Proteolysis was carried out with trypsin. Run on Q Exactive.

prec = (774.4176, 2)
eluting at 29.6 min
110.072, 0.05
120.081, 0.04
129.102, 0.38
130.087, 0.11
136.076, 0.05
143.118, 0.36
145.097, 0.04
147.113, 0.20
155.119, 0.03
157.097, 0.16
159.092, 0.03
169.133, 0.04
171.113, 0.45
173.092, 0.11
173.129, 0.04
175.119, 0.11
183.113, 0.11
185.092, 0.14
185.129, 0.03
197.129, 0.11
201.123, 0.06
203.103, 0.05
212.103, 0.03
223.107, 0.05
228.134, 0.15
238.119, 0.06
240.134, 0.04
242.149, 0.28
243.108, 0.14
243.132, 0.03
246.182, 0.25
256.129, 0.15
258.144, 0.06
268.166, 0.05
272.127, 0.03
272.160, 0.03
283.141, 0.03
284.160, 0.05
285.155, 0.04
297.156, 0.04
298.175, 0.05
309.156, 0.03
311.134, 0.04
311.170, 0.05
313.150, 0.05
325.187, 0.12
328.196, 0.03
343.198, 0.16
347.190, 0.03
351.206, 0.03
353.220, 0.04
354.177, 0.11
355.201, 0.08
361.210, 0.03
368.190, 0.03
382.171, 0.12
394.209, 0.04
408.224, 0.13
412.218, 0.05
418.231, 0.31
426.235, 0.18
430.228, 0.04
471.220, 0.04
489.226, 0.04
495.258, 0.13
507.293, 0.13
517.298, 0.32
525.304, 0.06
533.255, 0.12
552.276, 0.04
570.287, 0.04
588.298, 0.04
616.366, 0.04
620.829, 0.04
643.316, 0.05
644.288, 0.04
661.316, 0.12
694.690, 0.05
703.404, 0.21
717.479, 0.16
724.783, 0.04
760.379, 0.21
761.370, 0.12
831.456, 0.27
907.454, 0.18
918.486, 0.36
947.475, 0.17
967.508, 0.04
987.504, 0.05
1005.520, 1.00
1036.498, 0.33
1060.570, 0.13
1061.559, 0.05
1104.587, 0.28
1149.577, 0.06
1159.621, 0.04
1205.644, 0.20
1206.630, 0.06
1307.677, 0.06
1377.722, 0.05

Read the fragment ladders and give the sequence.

Neutral mass 1546.821 Da (precursor m/z 774.4176, 2+).

Here is the y series, read from the C-terminus and starting from water plus a proton (19.018):
y1 147.113: +128.095 = K
y2 246.182: +99.069 = V
y3 361.210: +115.028 = D
y4 418.231: +57.021 = G
y5 517.298: +99.067 = V
y6 616.366: +99.068 = V
y7 703.404: +87.038 = S
y ion 831.456: +128.052 = possibly Q, or A + G
y ion 918.486: +87.030 = S
y ion 1005.520: +87.034 = S
y ion 1104.587: +99.067 = V
y ion 1205.644: +101.057 = T
y ion 1377.722: +172.078 = possibly A + T
The last y ion falls 170.11 short of MH+, which corresponds to possibly A + V, or G + L/I

The b-ion series, read from the N-terminus, with a start of 1.007 (one proton):
b2 171.113: +170.106 = possibly A + V, or G + L/I
b3 242.149: +71.036 = A
b4 343.198: +101.049 = T

Sequence with mass gaps: <gap 170.106>ATTVSS<gap 128.052>SVVGDVK.

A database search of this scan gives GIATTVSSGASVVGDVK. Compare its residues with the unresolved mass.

GI accounts for the 170.106 gap (calc. 170.106).
GA accounts for the 128.052 gap (calc. 128.059).
Calculated mass 1546.820 Da; observed 1546.821 Da.

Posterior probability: 0.99
Fragment annotation: y1-H2O 129.10; y1-NH3 130.09; a2 143.12; int AT-CO 145.10; y1 147.11; b2 171.11; int AT 173.09; int TV-CO 173.13; int TV-H2O 183.11; int TT-H2O 185.09; int IA 185.13; int TV 201.12; int TT 203.10; int ASV-H2O 240.13; b3 242.15; y2 246.18; int ASV 258.14; b4-H2O 325.19; b4 343.20; y3 361.21; y4 418.23; b5-H2O 426.24; y5 517.30; b6-H2O 525.30; y6 616.37; y7 703.40; y9 831.46; y10 918.49; y11-H2O 987.50; y11 1005.52; y12 1104.59; y13 1205.64; y15 1377.72
Probably co-isolated: GVAGNIEFVQADAEK, 2+, precursor 774.39. Ions: b2 157.10; b3 228.13; b4 285.16; y3 347.19; y5 533.26; y6 661.32; y7 760.38; y8 907.45; y9 1036.50; y10 1149.58